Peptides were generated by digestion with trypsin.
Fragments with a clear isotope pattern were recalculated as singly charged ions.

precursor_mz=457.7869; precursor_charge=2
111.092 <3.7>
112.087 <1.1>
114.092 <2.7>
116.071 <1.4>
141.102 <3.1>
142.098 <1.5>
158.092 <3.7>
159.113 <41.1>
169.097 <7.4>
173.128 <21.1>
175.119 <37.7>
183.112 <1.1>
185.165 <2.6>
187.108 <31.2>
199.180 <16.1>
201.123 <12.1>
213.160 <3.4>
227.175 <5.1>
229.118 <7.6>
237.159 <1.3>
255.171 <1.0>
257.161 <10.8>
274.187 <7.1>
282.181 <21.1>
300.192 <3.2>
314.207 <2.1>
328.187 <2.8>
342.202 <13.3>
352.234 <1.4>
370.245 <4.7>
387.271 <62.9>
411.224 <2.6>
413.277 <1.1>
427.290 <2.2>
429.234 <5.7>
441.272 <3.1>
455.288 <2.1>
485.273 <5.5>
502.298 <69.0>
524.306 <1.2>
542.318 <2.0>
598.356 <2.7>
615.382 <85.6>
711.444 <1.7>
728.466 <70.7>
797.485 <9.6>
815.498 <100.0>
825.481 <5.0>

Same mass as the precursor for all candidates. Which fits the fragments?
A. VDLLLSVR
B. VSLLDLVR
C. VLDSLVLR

B fits best.

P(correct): 0.99
Explained peaks: 112.087 imm(R-NH3), 158.092 y1-NH3, 159.113 a2, 169.097 b2-H2O, 173.128 internal-SL-CO, 175.119 y1, 183.112 internal-SL-H2O, 185.165 internal-LV-CO, 187.108 b2, 199.180 internal-LL-CO, 201.123 internal-SL, 213.160 internal-LV, 227.175 internal-LL, 229.118 internal-LD, 257.161 y2-NH3, 274.187 y2, 282.181 b3-H2O, 300.192 b3, 314.207 internal-SLL, 328.187 internal-DLV, 342.202 internal-LLD, 370.245 y3-NH3, 387.271 y3, 413.277 b4, 429.234 internal-SLLD, 441.272 internal-LDLV, 455.288 internal-LLDL, 485.273 y4-NH3, 502.298 y4, 598.356 y5-NH3, 615.382 y5, 711.444 y6-NH3, 728.466 y6, 797.485 y7-H2O, 815.498 y7